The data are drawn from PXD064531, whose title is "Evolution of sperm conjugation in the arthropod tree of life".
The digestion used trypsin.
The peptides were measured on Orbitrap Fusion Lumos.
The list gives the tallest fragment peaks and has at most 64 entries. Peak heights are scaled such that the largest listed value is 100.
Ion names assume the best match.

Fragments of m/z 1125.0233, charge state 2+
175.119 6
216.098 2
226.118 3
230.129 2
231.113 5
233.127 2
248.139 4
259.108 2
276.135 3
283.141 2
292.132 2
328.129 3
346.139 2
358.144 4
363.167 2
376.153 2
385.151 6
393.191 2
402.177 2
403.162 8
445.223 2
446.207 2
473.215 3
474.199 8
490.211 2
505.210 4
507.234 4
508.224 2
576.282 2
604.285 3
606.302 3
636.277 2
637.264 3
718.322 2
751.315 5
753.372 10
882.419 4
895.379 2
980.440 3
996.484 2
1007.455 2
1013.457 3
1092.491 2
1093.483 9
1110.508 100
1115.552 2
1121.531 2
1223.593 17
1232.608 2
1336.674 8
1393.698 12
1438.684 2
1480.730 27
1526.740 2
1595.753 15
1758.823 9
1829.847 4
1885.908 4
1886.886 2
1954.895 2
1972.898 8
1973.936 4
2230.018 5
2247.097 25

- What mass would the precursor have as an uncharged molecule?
  Using (m/z − 1.00728) × 2, the mass is 2248.032 Da.

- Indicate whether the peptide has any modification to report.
  No, none to report.

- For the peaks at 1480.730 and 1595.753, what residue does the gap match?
  With a residue mass of 115.027, aspartate (D) matches the gap of 115.023.

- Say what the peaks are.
  y(1) +R 175.119 | y(3) +SM 393.191 | y(4) +N 507.234 | y(5) +V 606.302 | y(6) +F 753.372 | y(7) +E 882.419 | y(8) +M 1013.457 | y(9) +P 1110.508 | y(10) +I 1223.593 | y(11) +L 1336.674 | y(12) +G 1393.698 | y(13) +S 1480.730 | y(14) +D 1595.753 | y(15) +Y 1758.823 | y(16) +A 1829.847 | y(17) +G 1886.886 | b(2) +QF 276.135 | b(3) +S 363.167 | y(4)-NH3 490.211 | y(9)-H2O 1092.491 | y(9)-NH3 1093.483 | b(2)-NH3 259.108 | b(3)-NH3 346.139 | b(4)-H2O 402.177 | b(4)-NH3 403.162 | b(5)-H2O 473.215 | b(5)-NH3 474.199 | b(6)-H2O 636.277 | b(6)-NH3 637.264 | b(11)-H2O 1121.531 | a(2) 248.139 | int(SGA) 216.098 | int(FSG) 292.132 | int(PME) 358.144 | int(PMEF) 505.210 | int(PMEFV) 604.285 | int(PMEFVN) 718.322

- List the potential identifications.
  {"QFSGAYDSGLIPMEFVNSMR": "99%"}